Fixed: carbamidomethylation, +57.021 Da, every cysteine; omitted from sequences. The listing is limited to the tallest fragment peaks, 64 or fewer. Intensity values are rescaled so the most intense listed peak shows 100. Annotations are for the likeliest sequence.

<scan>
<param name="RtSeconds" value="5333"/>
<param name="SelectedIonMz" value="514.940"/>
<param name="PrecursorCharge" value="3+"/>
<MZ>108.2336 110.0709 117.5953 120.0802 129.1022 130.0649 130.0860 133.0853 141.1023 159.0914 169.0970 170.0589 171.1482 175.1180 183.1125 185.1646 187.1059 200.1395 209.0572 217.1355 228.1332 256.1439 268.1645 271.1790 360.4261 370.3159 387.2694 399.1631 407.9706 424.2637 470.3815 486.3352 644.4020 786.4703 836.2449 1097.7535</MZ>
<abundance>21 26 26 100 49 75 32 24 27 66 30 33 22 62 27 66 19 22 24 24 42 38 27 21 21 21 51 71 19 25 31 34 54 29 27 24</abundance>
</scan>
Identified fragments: 159.0914 is Imm-W | 175.1180 is y1 | 200.1395 is a2 | 228.1332 is b2 | 387.2694 is y3 | 399.1631 is PWD internal | 486.3352 is y4 | 644.4020 is y6 | 786.4703 is y8
Shortlist: {"LNPWDMAAGTVLVR": 0.90}
Chemical formula: C69H111N19O19S; Monoisotopic mass: 1541.8024 Da; Explained intensity: 33%; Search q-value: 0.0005; Source protein: Inositol-1-monophosphatase (NITMOv2_0041, A0A0K2G6C9); Precursor neutral mass: 1541.798 Da

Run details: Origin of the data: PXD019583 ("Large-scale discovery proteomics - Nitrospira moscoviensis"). Taxon: Nitrospira moscoviensis. Recorded for this sample: run type: fraction series; strain: M-1; genome: NZ_CP011801.1; material: cells; medium: NOB mineral salts medium with nitrite; setting: membrane bioreactor, steady state; extract: soluble protein fraction, high pH reversed-phase fractionated; fraction: high pH fraction 8. The enzyme used for digestion was trypsin. The mass spectrometer used for acquisition was Q Exactive.